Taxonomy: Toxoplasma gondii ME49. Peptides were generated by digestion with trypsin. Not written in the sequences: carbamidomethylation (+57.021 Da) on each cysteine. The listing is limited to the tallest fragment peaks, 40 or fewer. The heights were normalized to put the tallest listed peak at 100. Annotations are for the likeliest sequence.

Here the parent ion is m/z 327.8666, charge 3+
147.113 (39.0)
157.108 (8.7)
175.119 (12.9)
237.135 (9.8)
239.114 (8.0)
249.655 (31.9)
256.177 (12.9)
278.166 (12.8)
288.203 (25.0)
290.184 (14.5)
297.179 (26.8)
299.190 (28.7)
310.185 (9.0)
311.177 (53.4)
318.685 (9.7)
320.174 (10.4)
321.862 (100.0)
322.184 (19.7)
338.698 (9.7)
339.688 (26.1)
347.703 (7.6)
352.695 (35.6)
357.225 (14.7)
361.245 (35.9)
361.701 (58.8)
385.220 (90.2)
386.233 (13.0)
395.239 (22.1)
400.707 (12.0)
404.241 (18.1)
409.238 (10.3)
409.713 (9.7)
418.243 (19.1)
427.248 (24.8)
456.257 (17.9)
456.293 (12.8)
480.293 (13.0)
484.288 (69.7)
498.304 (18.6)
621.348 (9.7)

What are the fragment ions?
147.113,y(1)
237.135,int. VH
239.114,int. HT
249.655,y(4)²⁺
256.177,b(2)
290.184,y(5)-H2O²⁺
299.190,y(5)²⁺
311.177,b(5)²⁺
321.862,precursor-H2O³⁺
352.695,b(6)-H2O²⁺
357.225,a(3)
361.245,y(3)
361.701,b(6)²⁺
385.220,b(3)
404.241,y(7)-H2O²⁺
409.238,b(7)-H2O²⁺
418.243,b(7)²⁺
456.293,a(4)
480.293,y(4)-H2O
484.288,b(4)
498.304,y(4)
621.348,b(5)

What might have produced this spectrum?
1. RVEVHTLK (99%)

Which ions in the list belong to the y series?
y1, y3, y4 and y5.